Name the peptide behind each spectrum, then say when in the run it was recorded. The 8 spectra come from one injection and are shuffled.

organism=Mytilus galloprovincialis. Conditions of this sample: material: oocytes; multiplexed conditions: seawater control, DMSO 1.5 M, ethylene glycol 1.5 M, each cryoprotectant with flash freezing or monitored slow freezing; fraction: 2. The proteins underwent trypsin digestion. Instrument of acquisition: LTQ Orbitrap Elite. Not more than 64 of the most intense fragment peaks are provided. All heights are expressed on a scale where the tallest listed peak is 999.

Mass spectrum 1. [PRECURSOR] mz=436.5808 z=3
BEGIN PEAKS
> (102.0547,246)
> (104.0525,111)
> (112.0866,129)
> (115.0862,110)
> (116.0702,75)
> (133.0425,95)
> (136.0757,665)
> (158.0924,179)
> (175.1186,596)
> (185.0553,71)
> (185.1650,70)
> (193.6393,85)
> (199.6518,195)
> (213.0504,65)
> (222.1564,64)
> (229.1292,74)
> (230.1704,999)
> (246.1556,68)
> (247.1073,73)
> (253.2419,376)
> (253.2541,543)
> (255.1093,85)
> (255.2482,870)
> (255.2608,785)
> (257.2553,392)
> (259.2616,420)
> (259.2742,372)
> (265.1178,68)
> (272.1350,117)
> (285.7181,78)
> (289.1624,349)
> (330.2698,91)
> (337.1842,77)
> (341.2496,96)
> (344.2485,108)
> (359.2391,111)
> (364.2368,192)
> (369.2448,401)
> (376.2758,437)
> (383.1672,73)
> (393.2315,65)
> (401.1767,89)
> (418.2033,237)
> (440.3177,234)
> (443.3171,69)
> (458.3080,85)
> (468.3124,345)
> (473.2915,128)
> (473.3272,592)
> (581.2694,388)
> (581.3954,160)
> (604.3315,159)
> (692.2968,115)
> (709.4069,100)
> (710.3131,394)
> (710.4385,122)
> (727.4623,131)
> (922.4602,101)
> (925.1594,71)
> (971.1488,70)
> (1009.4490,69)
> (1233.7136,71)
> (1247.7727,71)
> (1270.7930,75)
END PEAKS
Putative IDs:
- [TMT6plex]-RVIEYENR | near certain, 99%
Ions assigned: intact tag 230.1704, Y immonium 136.0757, y1 175.1186, y5 710.3131, y4 581.2694, y2 289.1624, b2-NH3 468.3124, E immonium 102.0547, y3 418.2033, b4²⁺ 364.2368, y1-NH3 158.0924, b3-NH3 581.3954, b4 727.4623, R-NH3 immonium 112.0866, b4-NH3 710.4385, y2-NH3 272.1350, y5-H2O 692.2968, y7 922.4602, y3-NH3 401.1767, b1²⁺ 193.6393
tR = 56.3 min

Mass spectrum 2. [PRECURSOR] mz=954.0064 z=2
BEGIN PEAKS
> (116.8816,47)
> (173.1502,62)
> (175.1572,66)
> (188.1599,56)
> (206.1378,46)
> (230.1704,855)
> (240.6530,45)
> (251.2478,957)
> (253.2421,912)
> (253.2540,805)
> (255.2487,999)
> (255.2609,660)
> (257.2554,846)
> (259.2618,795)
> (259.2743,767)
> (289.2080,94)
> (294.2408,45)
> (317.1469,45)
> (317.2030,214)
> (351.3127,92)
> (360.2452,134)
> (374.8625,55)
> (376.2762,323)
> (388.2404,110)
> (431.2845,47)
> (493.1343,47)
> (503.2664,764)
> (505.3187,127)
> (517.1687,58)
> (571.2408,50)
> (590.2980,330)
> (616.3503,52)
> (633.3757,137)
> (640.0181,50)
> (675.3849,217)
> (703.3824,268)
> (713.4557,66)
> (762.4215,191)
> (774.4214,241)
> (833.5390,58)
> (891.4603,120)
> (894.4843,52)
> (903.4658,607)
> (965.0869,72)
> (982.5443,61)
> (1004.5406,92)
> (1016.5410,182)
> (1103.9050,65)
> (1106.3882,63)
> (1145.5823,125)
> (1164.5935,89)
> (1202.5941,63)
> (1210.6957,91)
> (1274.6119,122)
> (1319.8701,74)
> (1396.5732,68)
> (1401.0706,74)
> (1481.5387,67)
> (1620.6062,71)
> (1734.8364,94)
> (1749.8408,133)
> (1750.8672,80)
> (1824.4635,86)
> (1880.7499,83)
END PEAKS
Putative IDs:
- [TMT6plex]-SADSLAEIEEQEK[TMT6plex] | near certain, 99%
Ions assigned: intact tag 230.1704, b3 503.2664, b7 903.4658, b4 590.2980, y1 376.2762, b5 703.3824, b6 774.4214, a5 675.3849, b1 317.2030, y4 762.4215, b8 1016.5410, y3 633.3757, a2 360.2452, y2 505.3187, b9 1145.5823, y5 891.4603, b2 388.2404, a1 289.2080, y6 1004.5406, y3-NH3 616.3503
tR = 112.7 min

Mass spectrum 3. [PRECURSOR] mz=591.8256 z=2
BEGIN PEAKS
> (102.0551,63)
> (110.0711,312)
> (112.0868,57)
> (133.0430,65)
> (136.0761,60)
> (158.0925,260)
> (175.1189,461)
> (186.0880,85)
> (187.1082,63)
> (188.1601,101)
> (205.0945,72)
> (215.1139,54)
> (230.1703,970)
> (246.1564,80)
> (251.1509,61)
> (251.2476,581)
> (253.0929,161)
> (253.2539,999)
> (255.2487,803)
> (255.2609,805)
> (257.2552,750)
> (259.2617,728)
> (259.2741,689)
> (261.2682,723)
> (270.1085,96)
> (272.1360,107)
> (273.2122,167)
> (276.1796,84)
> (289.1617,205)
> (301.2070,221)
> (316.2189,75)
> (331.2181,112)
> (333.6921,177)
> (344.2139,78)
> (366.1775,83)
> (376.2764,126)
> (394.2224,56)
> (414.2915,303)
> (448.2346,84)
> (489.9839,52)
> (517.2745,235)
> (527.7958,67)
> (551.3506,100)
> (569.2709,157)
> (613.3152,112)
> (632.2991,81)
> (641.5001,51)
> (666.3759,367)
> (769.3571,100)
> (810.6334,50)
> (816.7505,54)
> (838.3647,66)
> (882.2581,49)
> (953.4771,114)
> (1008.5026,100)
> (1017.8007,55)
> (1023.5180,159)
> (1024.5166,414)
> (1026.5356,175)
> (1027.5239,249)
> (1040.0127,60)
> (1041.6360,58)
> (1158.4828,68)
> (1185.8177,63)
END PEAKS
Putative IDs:
- [TMT6plex]-ALHDVENR | near certain, 99%
Ions assigned: intact tag 230.1703, y1 175.1189, b4 666.3759, H immonium 110.0711, b2 414.2915, y1-NH3 158.0925, y4 517.2745, b1 301.2070, y2 289.1617, b4²⁺ 333.6921, a1 273.2122, y2-NH3 272.1360, y6 769.3571, b3 551.3506, int LHD 366.1775, y5 632.2991, E immonium 102.0551, R-NH3 immonium 112.0868
tR = 50.3 min

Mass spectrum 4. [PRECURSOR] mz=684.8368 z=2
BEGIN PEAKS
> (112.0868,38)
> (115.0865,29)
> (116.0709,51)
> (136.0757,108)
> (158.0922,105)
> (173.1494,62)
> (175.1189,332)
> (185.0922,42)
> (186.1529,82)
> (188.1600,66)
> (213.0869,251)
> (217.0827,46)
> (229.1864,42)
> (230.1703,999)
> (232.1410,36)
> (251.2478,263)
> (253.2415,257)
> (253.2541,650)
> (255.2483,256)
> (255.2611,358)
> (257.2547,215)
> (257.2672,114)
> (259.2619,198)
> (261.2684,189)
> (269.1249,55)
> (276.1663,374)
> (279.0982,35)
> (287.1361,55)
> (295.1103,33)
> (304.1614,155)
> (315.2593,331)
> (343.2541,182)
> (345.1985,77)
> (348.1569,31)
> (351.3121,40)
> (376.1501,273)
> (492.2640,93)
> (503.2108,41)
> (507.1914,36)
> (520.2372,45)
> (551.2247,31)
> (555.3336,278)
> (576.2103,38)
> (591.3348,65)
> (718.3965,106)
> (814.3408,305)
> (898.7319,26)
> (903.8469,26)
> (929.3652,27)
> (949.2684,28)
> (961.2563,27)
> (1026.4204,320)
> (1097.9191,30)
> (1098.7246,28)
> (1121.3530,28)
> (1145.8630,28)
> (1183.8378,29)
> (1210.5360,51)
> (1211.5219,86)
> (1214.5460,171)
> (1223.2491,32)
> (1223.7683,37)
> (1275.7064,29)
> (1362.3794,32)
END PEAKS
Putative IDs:
- [TMT6plex]-LPDYMSEER | near certain, 99%
Ions assigned: intact tag 230.1703, y1 175.1189, a1 315.2593, y8 1026.4204, y6 814.3408, b3 555.3336, int PDY 376.1501, b1 343.2541, y2 304.1614, Y immonium 136.0757, b4 718.3965, y1-NH3 158.0922, y2-NH3 287.1361, y4 520.2372, y4-NH3 503.2108, R-NH3 immonium 112.0868, int PDYM 507.1914, y7 929.3652
tR = 106.8 min

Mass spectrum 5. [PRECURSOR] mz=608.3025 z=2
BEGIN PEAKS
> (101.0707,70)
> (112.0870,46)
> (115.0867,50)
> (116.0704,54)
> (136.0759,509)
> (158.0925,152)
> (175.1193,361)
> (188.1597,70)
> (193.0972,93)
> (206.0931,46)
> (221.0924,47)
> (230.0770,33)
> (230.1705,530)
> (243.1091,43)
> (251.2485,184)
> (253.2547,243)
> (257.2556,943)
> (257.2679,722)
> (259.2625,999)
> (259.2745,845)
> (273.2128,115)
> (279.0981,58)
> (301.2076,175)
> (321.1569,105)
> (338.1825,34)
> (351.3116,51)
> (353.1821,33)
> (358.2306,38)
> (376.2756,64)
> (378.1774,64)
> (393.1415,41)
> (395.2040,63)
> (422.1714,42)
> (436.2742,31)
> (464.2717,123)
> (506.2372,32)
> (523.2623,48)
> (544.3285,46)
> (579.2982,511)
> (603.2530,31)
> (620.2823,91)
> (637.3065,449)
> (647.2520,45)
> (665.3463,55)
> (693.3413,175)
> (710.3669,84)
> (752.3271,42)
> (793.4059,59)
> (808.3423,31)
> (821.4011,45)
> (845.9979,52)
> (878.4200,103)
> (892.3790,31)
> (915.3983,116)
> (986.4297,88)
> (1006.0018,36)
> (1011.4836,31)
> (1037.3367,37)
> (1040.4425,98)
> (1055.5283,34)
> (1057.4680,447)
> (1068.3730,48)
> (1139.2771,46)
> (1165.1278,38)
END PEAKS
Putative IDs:
- [TMT6plex]-AYDNQGYR | near certain, 99%
Ions assigned: intact tag 230.1705, b3 579.2982, Y immonium 136.0759, y5 637.3065, y1 175.1193, b1 301.2076, b4 693.3413, y1-NH3 158.0925, b2 464.2717, y7 915.3983, a1 273.2128, y2-NH3 321.1569, b6 878.4200, y5-NH3 620.2823, Q immonium 101.0707, y3-NH3 378.1774, y3 395.2040, a5 793.4059, a4 665.3463, y4 523.2623, R-NH3 immonium 112.0870, b5 821.4011, y6 752.3271, int YDN 393.1415, y2 338.1825, y4-NH3 506.2372, a2 436.2742
tR = 55.9 min

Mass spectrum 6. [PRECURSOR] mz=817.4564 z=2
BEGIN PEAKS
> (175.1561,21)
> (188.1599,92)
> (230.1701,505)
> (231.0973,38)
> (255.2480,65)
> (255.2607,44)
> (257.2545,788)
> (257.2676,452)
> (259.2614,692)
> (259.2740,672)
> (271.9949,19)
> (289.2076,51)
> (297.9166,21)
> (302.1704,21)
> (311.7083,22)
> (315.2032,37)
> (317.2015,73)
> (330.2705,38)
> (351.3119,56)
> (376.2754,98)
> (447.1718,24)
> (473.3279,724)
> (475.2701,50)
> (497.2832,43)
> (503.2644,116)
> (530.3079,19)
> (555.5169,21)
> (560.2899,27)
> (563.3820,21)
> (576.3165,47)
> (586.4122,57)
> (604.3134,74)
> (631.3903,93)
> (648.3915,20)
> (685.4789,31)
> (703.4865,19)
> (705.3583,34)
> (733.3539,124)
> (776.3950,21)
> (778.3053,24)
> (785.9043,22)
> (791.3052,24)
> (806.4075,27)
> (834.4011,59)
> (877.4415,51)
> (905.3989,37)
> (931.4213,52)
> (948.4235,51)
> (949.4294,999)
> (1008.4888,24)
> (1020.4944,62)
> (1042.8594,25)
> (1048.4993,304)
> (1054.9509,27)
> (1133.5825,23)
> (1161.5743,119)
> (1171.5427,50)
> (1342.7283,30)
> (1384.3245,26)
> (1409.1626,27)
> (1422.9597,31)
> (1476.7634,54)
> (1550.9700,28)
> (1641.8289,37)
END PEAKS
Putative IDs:
- [TMT6plex]-SGETETDVIPK[TMT6plex] | near certain, 99%
Ions assigned: b7 949.4294, y2 473.3279, intact tag 230.1701, b8 1048.4993, b5 733.3539, b9 1161.5743, b3 503.2644, y1 376.2754, b4 604.3134, b1 317.2015, b6 834.4011, y3 586.4122, b7-H2O 931.4213, a1 289.2076, a3 475.2701, a4 576.3165, a5 705.3583, y4 685.4789, a6 806.4075, int TETD 447.1718, a9 1133.5825
tR = 92.3 min

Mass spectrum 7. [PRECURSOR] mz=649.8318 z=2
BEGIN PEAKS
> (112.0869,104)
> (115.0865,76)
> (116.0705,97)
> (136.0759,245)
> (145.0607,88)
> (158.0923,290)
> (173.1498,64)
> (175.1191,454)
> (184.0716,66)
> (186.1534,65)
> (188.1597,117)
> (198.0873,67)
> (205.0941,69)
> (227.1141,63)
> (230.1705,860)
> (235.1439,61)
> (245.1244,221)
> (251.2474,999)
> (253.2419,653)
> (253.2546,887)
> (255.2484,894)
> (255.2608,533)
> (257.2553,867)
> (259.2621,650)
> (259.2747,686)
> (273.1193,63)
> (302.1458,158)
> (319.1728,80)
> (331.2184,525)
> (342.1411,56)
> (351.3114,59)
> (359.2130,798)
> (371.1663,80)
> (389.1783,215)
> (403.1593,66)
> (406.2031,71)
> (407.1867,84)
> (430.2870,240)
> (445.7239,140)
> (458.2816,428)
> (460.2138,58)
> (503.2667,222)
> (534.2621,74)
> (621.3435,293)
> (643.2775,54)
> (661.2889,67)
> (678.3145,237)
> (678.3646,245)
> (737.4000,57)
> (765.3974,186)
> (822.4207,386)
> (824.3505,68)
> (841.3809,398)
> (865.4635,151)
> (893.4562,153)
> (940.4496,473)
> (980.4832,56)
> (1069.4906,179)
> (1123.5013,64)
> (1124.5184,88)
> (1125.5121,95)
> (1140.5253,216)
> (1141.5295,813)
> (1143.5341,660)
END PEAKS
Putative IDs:
- [TMT6plex]-EVYGSGASGSR | near certain, 99%
Ions assigned: intact tag 230.1705, b1 359.2130, a1 331.2184, y10 940.4496, y1 175.1191, b2 458.2816, y9 841.3809, b6 822.4207, b3 621.3435, y1-NH3 158.0923, Y immonium 136.0759, b4 678.3646, a2 430.2870, y8 678.3145, y2-NH3 245.1244, y4-NH3 389.1783, b5 765.3974, y3-NH3 302.1458, b7 893.4562, a7 865.4635, R-NH3 immonium 112.0869, y3 319.1728, y6 534.2621, y4 406.2031, y9-NH3 824.3505, y8-NH3 661.2889, int GSGA 273.1193, y5-NH3 460.2138, a5 737.4000, b8 980.4832
tR = 51.7 min

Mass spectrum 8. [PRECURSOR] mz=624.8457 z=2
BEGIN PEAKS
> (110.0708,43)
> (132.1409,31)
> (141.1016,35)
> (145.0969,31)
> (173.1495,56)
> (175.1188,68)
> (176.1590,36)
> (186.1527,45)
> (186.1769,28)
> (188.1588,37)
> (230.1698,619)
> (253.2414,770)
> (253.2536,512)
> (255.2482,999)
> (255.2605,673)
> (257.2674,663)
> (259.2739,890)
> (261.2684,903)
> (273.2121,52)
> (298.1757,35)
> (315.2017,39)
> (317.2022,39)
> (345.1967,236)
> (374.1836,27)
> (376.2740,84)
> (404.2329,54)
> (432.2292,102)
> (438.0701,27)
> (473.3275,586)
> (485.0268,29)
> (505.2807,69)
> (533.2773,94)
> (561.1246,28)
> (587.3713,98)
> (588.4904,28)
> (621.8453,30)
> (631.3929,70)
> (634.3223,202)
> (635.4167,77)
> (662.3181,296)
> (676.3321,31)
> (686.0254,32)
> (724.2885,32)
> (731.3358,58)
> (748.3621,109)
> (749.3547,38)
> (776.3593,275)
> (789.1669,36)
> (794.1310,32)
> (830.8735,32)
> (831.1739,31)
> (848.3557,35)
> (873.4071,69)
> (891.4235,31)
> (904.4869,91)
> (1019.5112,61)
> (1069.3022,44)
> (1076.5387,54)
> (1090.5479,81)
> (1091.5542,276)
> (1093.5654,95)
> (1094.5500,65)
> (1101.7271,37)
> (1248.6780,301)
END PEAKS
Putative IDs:
- [TMT6plex]-DSTENPK[TMT6plex] | near certain, 99%
Ions assigned: intact tag 230.1698, y2 473.3275, p 1248.6780, b4 662.3181, b5 776.3593, b1 345.1967, a4 634.3223, a5 748.3621, b2 432.2292, y3 587.3713, b3 533.2773, y6 904.4869, y1 376.2740, a3 505.2807, b6 873.4071, a2 404.2329, a1 317.2022
tR = 49.7 min